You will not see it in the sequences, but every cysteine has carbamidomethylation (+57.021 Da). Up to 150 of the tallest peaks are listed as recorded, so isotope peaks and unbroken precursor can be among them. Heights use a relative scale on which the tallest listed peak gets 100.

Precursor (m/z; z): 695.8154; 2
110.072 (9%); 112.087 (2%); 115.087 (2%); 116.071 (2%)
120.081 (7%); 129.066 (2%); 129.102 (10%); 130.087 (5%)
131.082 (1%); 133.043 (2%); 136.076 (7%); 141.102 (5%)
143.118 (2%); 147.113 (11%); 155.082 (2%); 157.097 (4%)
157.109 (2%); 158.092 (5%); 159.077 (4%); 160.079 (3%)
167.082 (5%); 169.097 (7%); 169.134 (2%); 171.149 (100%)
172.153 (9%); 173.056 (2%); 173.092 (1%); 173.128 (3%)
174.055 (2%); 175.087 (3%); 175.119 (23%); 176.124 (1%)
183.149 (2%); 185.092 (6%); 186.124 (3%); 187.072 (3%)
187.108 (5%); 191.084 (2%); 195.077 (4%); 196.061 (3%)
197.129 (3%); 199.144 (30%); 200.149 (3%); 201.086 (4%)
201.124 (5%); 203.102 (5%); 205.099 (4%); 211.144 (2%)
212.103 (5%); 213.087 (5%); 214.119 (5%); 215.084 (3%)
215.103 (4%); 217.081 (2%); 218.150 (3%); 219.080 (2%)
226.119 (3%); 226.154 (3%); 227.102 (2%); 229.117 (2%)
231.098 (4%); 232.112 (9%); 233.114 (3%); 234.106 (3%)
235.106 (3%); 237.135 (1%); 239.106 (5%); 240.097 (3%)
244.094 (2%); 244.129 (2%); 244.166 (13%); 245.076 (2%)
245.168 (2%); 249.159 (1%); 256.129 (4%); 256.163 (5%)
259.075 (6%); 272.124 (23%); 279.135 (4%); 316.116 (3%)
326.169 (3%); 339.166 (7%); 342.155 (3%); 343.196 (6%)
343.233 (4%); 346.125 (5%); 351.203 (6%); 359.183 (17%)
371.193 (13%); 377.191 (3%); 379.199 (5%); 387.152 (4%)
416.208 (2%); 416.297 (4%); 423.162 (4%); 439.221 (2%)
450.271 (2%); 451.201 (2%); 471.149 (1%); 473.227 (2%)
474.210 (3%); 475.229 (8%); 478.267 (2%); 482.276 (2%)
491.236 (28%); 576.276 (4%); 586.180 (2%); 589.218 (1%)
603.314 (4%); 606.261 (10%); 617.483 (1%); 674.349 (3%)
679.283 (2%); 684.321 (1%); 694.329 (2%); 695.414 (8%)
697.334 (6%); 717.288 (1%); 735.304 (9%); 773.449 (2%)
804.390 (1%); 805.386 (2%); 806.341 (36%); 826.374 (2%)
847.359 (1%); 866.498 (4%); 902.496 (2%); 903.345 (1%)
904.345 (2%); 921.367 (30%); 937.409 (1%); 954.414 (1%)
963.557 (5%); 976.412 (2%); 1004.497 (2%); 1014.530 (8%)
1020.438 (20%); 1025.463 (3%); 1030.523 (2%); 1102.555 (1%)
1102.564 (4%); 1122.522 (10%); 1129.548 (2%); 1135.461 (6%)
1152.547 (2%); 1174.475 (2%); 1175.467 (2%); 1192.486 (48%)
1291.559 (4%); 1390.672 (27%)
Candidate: VVGDVDAEDNW[Oxidation]R (confidence 90%)
PTMs: oxidation on W11
Matched intensity: 55%
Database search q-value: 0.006
Species: Spodoptera frugiperda
Stretches of unproven order: none
Labelled peaks:
- immonium R-NH3, 112.087
- internal VG-CO, 129.102
- internal VG, 157.097
- y1-H2O, 157.109
- y1-NH3, 158.092
- internal DA-CO, 159.077
- a2, 171.149
- a2 isotope, 172.153
- internal GD, 173.056
- internal AE-CO, 173.092
- y1, 175.119
- y1 isotope, 176.124
- internal DA, 187.072
- internal DV-CO, 187.108
- b2, 199.144
- b2 isotope, 200.149
- internal AE, 201.086
- internal DV, 215.103
- internal ED-CO, 217.081
- internal ED, 245.076
- b3, 256.163
- internal VGD, 272.124
- internal DAE, 316.116
- a4, 343.196
- y2-H2O, 359.183
- b4, 371.193
- y2, 377.191
- internal GDVD, 387.152
- y3-H2O, 473.227
- y3-NH3, 474.210
- y3, 491.236
- y4, 606.261
- y5-H2O, 717.288
- y5, 735.304
- y6, 806.341
- y7-NH3, 904.345
- y7, 921.367
- y8, 1020.438
- y9, 1135.461
- y10-H2O, 1174.475
- y10-NH3, 1175.467
- y10, 1192.486
- y11, 1291.559

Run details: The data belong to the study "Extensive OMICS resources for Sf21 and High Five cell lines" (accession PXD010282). Species listed for the study: Spodoptera frugiperda and Trichoplusia ni. Experimental condition: strain: Sf21; material: cells; extract: tryptic peptides, high pH reversed-phase prefractionated; method: MaxQuant Andromeda peak list, HCD FTMS. Proteins were subjected to digestion with trypsin. Fragments with a clear isotope pattern were recalculated as singly charged ions.